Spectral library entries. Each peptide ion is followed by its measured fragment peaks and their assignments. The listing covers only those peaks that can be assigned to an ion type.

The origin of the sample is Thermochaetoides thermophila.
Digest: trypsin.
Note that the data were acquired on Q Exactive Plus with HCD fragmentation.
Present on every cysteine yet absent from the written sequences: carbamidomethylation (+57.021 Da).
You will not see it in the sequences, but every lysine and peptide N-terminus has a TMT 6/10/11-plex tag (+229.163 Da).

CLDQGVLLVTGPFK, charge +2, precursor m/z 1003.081
618.311 1000 b3 | 778.465 941 y5 | 230.170 775 cleaved tag | 1015.543 745 b7 | 677.416 734 y4 | 902.458 663 b6 | 1128.626 534 b8 | 877.533 518 y6 | 376.275 466 y1 | 620.395 461 y3
803.391 420 b5 | 1103.703 368 y8 | 1227.696 361 b9 | 390.200 355 b1 | 990.619 337 y7 | 746.370 289 b4 | 874.464 257 a6 | 994.573 209 precursor-NH3++ | 1387.856 196 y11 | 1259.791 159 y10
503.284 143 b2 | 1328.741 132 b10 | 994.071 123 precursor-H2O++ | 362.205 115 a1 | 987.550 84 a7 | 1385.756 75 b11 | 475.290 68 a2 | 1310.728 62 b10-H2O | 1370.815 61 y11-NH3 | 718.376 59 a4
1111.608 42 b8-NH3
Chance of being right: 99%